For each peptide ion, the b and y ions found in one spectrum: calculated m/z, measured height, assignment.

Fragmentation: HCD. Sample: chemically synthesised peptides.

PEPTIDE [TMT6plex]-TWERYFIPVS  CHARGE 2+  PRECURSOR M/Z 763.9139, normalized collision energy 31
* 205.118, 6 y2+
* 302.171, 94 y3+
* 331.218, 11 b1+
* 415.255, 6 y4+
* 483.256, 7 b5++
* 517.297, 3 b2+
* 556.790, 48 b6++
* 613.332, 100 b7++
* 646.340, 8 b3+
* 661.858, 74 b8++
* 711.393, 90 b9++
* 881.488, 9 y7+
* 1010.531, 2 y8+
* 1112.573, 12 b6+
* 1196.610, 11 y9+
* 1225.657, 54 b7+

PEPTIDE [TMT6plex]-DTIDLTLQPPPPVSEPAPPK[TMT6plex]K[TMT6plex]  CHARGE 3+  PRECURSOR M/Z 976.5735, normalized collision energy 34
* 345.197, 97 b1+
* 376.276, 100 y1+
* 446.245, 12 b2+
* 464.323, 46 y4++
* 548.368, 30 y6++
* 559.329, 11 b3+
* 674.356, 63 b4+
* 754.466, 10 y10++
* 787.440, 39 b5+
* 802.992, 59 y11++
* 851.519, 28 y12++
* 888.488, 63 b6+
* 900.045, 61 y13++
* 927.639, 98 y4+
* 1001.572, 34 b7+
* 1095.729, 47 y6+
* 1129.630, 51 b8+
* 1507.925, 9 y10+

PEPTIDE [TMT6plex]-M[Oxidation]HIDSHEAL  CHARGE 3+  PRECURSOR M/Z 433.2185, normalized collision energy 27
* 132.102, 57 y1+
* 203.139, 43 y2+
* 257.636, 33 b2++
* 371.691, 16 b4++
* 392.695, 11 y7++
* 483.737, 89 b6++
* 514.265, 69 b2+
* 548.258, 100 b7++
* 583.777, 30 b8++
* 671.299, 34 y6+
* 742.376, 13 b4+
* 829.408, 21 b5+

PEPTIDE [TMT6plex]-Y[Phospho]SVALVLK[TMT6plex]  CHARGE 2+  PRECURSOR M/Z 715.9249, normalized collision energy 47
* 376.276, 100 y1+
* 473.200, 45 b1+
* 489.360, 42 y2+
* 560.232, 57 b2+
* 588.428, 19 y3+
* 659.300, 54 b3+
* 701.512, 12 y4+
* 730.337, 93 b4+
* 772.549, 7 y5+
* 843.422, 40 b5+
* 942.490, 11 b6+
* 958.650, 3 y7+

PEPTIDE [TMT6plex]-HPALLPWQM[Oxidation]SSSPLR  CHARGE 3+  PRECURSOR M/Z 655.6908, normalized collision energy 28
* 175.119, 12 y1+
* 232.645, 1 b2++
* 268.163, 41 b3++
* 324.705, 81 b4++
* 367.229, 30 b1+
* 381.247, 27 b5++
* 385.256, 10 y3+
* 429.774, 10 b6++
* 461.227, 5 y8++
* 472.288, 7 y4+
* 522.813, 2 b7++
* 535.319, 20 b3+
* 554.266, 5 y9++
* 559.320, 9 y5+
* 586.843, 9 b8++
* 602.793, 100 y10++
* 646.352, 24 y6+
* 648.403, 60 b4+
* 659.335, 9 y11++
* 660.360, 7 b9++
* 761.487, 81 b5+
* 793.387, 19 y7+
* 921.446, 16 y8+
* 1044.619, 3 b7+
* 1107.525, 6 y9+
* 1204.578, 20 y10+

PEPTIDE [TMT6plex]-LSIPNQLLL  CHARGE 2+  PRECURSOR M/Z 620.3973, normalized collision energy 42
* 245.186, 4 y2+
* 343.254, 7 b1+
* 430.286, 32 b2+
* 543.370, 100 b3+
* 754.466, 20 b5+
* 882.525, 13 b6+